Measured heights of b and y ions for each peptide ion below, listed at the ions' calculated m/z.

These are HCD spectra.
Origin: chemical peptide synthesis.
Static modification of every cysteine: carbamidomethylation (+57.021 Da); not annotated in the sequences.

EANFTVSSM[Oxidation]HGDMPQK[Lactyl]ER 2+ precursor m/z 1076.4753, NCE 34
	mz: 860.4294 | int: 999 | id: y6
	mz: 1032.4779 | int: 584 | id: y8
	mz: 729.3890 | int: 466 | id: y5
	mz: 1169.5367 | int: 390 | id: y9
	mz: 315.1299 | int: 242 | id: b3
	mz: 1490.6362 | int: 207 | id: y12
	mz: 175.1190 | int: 190 | id: y1
	mz: 585.2720 | int: 135 | id: y9²⁺
	mz: 462.1983 | int: 105 | id: b4
	mz: 201.0870 | int: 103 | id: b2
	mz: 504.2776 | int: 96 | id: y3
	mz: 304.1616 | int: 82 | id: y2

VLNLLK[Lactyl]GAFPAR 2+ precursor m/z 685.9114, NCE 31
	mz: 618.3358 | int: 999 | id: y6
	mz: 818.4519 | int: 884 | id: y7
	mz: 175.1190 | int: 859 | id: y1
	mz: 931.5359 | int: 518 | id: y8
	mz: 327.2027 | int: 492 | id: b3
	mz: 343.2088 | int: 400 | id: y3
	mz: 1044.6200 | int: 349 | id: y9
	mz: 213.1598 | int: 312 | id: b2
	mz: 440.2867 | int: 246 | id: b4
	mz: 1158.6630 | int: 210 | id: y10
	mz: 490.2773 | int: 176 | id: y4
	mz: 561.3143 | int: 165 | id: y5
	mz: 753.4869 | int: 102 | id: b6
	mz: 553.3708 | int: 67 | id: b5
	mz: 466.2716 | int: 65 | id: y8²⁺
	mz: 246.1561 | int: 58 | id: y2
	mz: 636.3771 | int: 43 | id: y11²⁺
	mz: 522.8137 | int: 43 | id: y9²⁺
	mz: 881.5455 | int: 42 | id: b8

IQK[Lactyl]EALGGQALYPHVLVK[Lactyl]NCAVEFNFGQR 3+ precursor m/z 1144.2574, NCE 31
	mz: 442.2660 | int: 999 | id: b3
	mz: 242.1499 | int: 845 | id: b2
	mz: 642.3457 | int: 694 | id: b5
	mz: 996.4897 | int: 518 | id: y8
	mz: 1338.6711 | int: 444 | id: y23²⁺
	mz: 571.3086 | int: 418 | id: b4
	mz: 621.3104 | int: 404 | id: y5
	mz: 897.4213 | int: 399 | id: y7
	mz: 768.3787 | int: 390 | id: y6
	mz: 1068.5684 | int: 309 | id: b10
	mz: 507.2674 | int: 298 | id: y4
	mz: 175.1190 | int: 231 | id: y1
	mz: 755.4298 | int: 225 | id: b6
	mz: 1310.1605 | int: 218 | id: y22²⁺
	mz: 1181.6525 | int: 177 | id: b11
	mz: 1044.0282 | int: 163 | id: y17²⁺
	mz: 1067.5269 | int: 114 | id: y9
	mz: 360.1990 | int: 109 | id: y3
	mz: 303.1775 | int: 104 | id: y2
	mz: 1677.8959 | int: 85 | id: b15
	mz: 534.7878 | int: 80 | id: b10²⁺
	mz: 1989.9963 | int: 78 | id: y16
	mz: 812.4512 | int: 63 | id: b7
	mz: 378.2185 | int: 51 | id: b6²⁺
	mz: 721.3879 | int: 39 | id: b13²⁺
	mz: 1102.6073 | int: 38 | id: b19²⁺
	mz: 839.4516 | int: 34 | id: b15²⁺
	mz: 286.1579 | int: 33 | id: b4²⁺
	mz: 1344.7158 | int: 30 | id: b12
	mz: 499.2693 | int: 24 | id: b9²⁺
	mz: 869.4727 | int: 23 | id: b8
	mz: 672.8615 | int: 22 | id: b12²⁺

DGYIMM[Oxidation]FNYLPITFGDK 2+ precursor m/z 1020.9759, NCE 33
	mz: 777.4141 | int: 999 | id: y7
	mz: 336.1190 | int: 458 | id: b3
	mz: 567.2773 | int: 337 | id: y5
	mz: 466.2296 | int: 219 | id: y4
	mz: 890.4982 | int: 203 | id: y8
	mz: 1314.6729 | int: 175 | id: y11
	mz: 319.1612 | int: 163 | id: y3
	mz: 1167.6045 | int: 142 | id: y10
	mz: 1053.5615 | int: 120 | id: y9
	mz: 449.2031 | int: 101 | id: b4
	mz: 147.1128 | int: 59 | id: y1
	mz: 1592.7488 | int: 47 | id: y13
	mz: 1461.7083 | int: 46 | id: y12
	mz: 262.1397 | int: 37 | id: y2
	mz: 680.3614 | int: 35 | id: y6
	mz: 580.2435 | int: 29 | id: b5
	mz: 1151.4536 | int: 27 | id: b9
	mz: 727.2789 | int: 19 | id: b6
	mz: 173.0557 | int: 16 | id: b2
	mz: 874.3474 | int: 11 | id: b7
	mz: 988.3903 | int: 10 | id: b8
	mz: 1705.8328 | int: 7 | id: y14

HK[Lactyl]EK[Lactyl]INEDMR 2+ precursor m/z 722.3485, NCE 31
	mz: 306.1594 | int: 999 | id: y2
	mz: 1106.5146 | int: 599 | id: y8
	mz: 338.1823 | int: 599 | id: b2
	mz: 175.1190 | int: 389 | id: y1
	mz: 1306.6307 | int: 306 | id: y9
	mz: 977.4720 | int: 250 | id: y7
	mz: 1138.5375 | int: 207 | id: b8
	mz: 667.3409 | int: 184 | id: b4
	mz: 664.2719 | int: 182 | id: y5
	mz: 777.3560 | int: 153 | id: y6
	mz: 780.4250 | int: 135 | id: b5
	mz: 421.1864 | int: 76 | id: y3
	mz: 653.8190 | int: 73 | id: y9²⁺
	mz: 467.2249 | int: 60 | id: b3
	mz: 550.2289 | int: 38 | id: y4
	mz: 894.4680 | int: 27 | id: b6
	mz: 1023.5106 | int: 22 | id: b7
	mz: 489.2397 | int: 10 | id: y7²⁺
	mz: 1269.5780 | int: 7 | id: b9
	mz: 389.1816 | int: 5 | id: y6²⁺

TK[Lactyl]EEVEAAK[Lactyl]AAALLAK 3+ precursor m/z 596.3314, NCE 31
	mz: 330.1660 | int: 999 | id: b5²⁺
	mz: 657.4294 | int: 89 | id: y7
	mz: 147.1128 | int: 82 | id: y1
	mz: 586.3923 | int: 41 | id: y6
	mz: 859.4044 | int: 41 | id: b7
	mz: 560.2562 | int: 30 | id: b4
	mz: 788.3672 | int: 26 | id: b6
	mz: 659.3246 | int: 26 | id: b5
	mz: 302.1711 | int: 26 | id: b2
	mz: 218.1499 | int: 23 | id: y2
	mz: 258.1812 | int: 21 | id: y5²⁺
	mz: 928.5826 | int: 19 | id: y9
	mz: 857.5455 | int: 16 | id: y8
	mz: 601.3010 | int: 15 | id: b10²⁺
	mz: 331.2340 | int: 11 | id: y3
	mz: 515.3552 | int: 11 | id: y5
	mz: 464.7949 | int: 9 | id: y9²⁺
	mz: 999.6197 | int: 8 | id: y10
	mz: 444.3181 | int: 8 | id: y4
	mz: 614.3690 | int: 7 | id: y12²⁺
	mz: 1130.5576 | int: 7 | id: b9
	mz: 930.4415 | int: 6 | id: b8
	mz: 1227.7307 | int: 5 | id: y12
	mz: 565.7824 | int: 3 | id: b9²⁺
	mz: 329.2183 | int: 3 | id: y7²⁺
	mz: 843.4696 | int: 1 | id: y15²⁺
	mz: 166.1206 | int: 1 | id: y3²⁺
	mz: 672.3381 | int: 1 | id: b12²⁺

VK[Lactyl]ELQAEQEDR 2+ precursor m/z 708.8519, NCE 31
	mz: 1117.5120 | int: 999 | id: y9
	mz: 300.1918 | int: 801 | id: b2
	mz: 747.3268 | int: 626 | id: y6
	mz: 429.2344 | int: 576 | id: b3
	mz: 988.4694 | int: 547 | id: y8
	mz: 875.3854 | int: 489 | id: y7
	mz: 175.1190 | int: 301 | id: y1
	mz: 676.2897 | int: 243 | id: y5
	mz: 547.2471 | int: 204 | id: y4
	mz: 542.3184 | int: 101 | id: b4
	mz: 290.1459 | int: 101 | id: y2
	mz: 659.3177 | int: 86 | id: y10²⁺
	mz: 419.1885 | int: 61 | id: y3
	mz: 1317.6281 | int: 43 | id: y10
	mz: 670.3770 | int: 28 | id: b5
	mz: 741.4141 | int: 17 | id: b6
	mz: 870.4567 | int: 7 | id: b7
	mz: 1127.5579 | int: 7 | id: b9
	mz: 559.2596 | int: 6 | id: y9²⁺
	mz: 494.7383 | int: 4 | id: y8²⁺
	mz: 438.1963 | int: 1 | id: y7²⁺
	mz: 435.7320 | int: 1 | id: b7²⁺
	mz: 1242.5848 | int: 1 | id: b10

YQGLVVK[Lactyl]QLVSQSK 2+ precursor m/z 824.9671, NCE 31
	mz: 292.1292 | int: 999 | id: b2
	mz: 349.1506 | int: 930 | id: b3
	mz: 449.2354 | int: 851 | id: y4
	mz: 1088.6310 | int: 707 | id: y9
	mz: 989.5626 | int: 490 | id: y8
	mz: 234.1448 | int: 453 | id: y2
	mz: 1187.6995 | int: 452 | id: y10
	mz: 789.4465 | int: 340 | id: y7
	mz: 1357.8049 | int: 335 | id: y12
	mz: 462.2347 | int: 282 | id: b4
	mz: 661.3879 | int: 260 | id: y6
	mz: 548.3038 | int: 255 | id: y5
	mz: 147.1128 | int: 211 | id: y1
	mz: 561.3031 | int: 202 | id: b5
	mz: 362.2034 | int: 130 | id: y3
	mz: 544.8192 | int: 50 | id: y9²⁺
	mz: 660.3715 | int: 48 | id: b6
	mz: 1300.7834 | int: 42 | id: y11
	mz: 860.4876 | int: 24 | id: b7
	mz: 495.2849 | int: 20 | id: y8²⁺
	mz: 1101.6302 | int: 16 | id: b9
	mz: 1485.8635 | int: 12 | id: y13
	mz: 1415.7893 | int: 12 | id: b12
	mz: 1502.8213 | int: 3 | id: b13
	mz: 988.5462 | int: 3 | id: b8

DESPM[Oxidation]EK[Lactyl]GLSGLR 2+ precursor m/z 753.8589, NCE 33
	mz: 588.3081 | int: 999 | id: y10²⁺
	mz: 602.3621 | int: 524 | id: y6
	mz: 931.5207 | int: 424 | id: y8
	mz: 1175.6089 | int: 397 | id: y10
	mz: 245.0768 | int: 283 | id: b2
	mz: 802.4781 | int: 276 | id: y7
	mz: 175.1190 | int: 255 | id: y1
	mz: 432.2565 | int: 198 | id: y4
	mz: 631.8241 | int: 192 | id: y11²⁺
	mz: 1078.5562 | int: 119 | id: y9
	mz: 332.1089 | int: 73 | id: b3
	mz: 345.2245 | int: 72 | id: y3
	mz: 288.2030 | int: 70 | id: y2
	mz: 545.3406 | int: 58 | id: y5
	mz: 1262.6409 | int: 54 | id: y11
	mz: 576.1970 | int: 49 | id: b5

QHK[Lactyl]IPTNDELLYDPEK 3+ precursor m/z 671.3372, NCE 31
	mz: 147.1128 | int: 999 | id: y1
	mz: 373.2082 | int: 804 | id: y3
	mz: 579.3250 | int: 668 | id: b4
	mz: 764.3825 | int: 498 | id: y6
	mz: 466.2408 | int: 345 | id: b3
	mz: 651.2985 | int: 285 | id: y5
	mz: 681.3566 | int: 249 | id: b11²⁺
	mz: 488.2351 | int: 208 | id: y4
	mz: 266.1248 | int: 156 | id: b2
	mz: 877.4666 | int: 149 | id: y7
	mz: 389.2163 | int: 148 | id: b6²⁺
	mz: 1121.5361 | int: 128 | id: y9
	mz: 1006.4952 | int: 118 | id: b8
	mz: 1006.5092 | int: 118 | id: y8
	mz: 777.4254 | int: 111 | id: b6
	mz: 1235.5790 | int: 97 | id: y10
	mz: 568.2725 | int: 86 | id: b9²⁺
	mz: 1135.5378 | int: 68 | id: b9
	mz: 187.1077 | int: 57 | id: y3²⁺
	mz: 1248.6219 | int: 40 | id: b10
	mz: 503.7513 | int: 35 | id: b8²⁺
	mz: 503.7582 | int: 35 | id: y8²⁺
	mz: 290.1661 | int: 27 | id: b4²⁺
	mz: 933.4494 | int: 23 | id: b15²⁺
	mz: 891.4683 | int: 19 | id: b7
	mz: 1336.6267 | int: 19 | id: y11
	mz: 1433.6794 | int: 17 | id: y12
	mz: 773.8854 | int: 15 | id: y13²⁺
	mz: 439.2369 | int: 15 | id: y7²⁺